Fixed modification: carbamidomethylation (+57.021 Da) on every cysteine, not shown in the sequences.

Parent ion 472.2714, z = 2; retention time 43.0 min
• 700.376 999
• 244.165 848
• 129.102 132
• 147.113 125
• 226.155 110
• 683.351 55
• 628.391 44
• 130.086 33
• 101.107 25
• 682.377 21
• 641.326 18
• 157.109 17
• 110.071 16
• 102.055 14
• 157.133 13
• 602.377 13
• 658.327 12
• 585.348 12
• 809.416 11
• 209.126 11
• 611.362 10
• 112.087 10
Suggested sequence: RPIFADPK
Estimated confidence: 90%
Runners-up: none found
Calculated mass: 942.5287 Da | Error: -0.5 ppm | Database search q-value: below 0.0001 | Residues the ladder does not order: R1-A5
Fragment assignments: 147.11 is y1 | 244.17 is y2 | 585.35 is b5 | 700.38 is b6 | 129.10 is y1-H2O | 130.09 is y1-NH3 | 226.16 is y2-H2O | 682.38 is b6-H2O | 683.35 is b6-NH3 | 641.33 is int(PIFADP) | 101.11 is K immonium | 112.09 is R-NH3 immonium

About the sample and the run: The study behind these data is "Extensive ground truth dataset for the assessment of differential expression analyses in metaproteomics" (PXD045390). Proteolysis: trypsin. Note that the data were acquired on Orbitrap Exploris 480 with HCD fragmentation.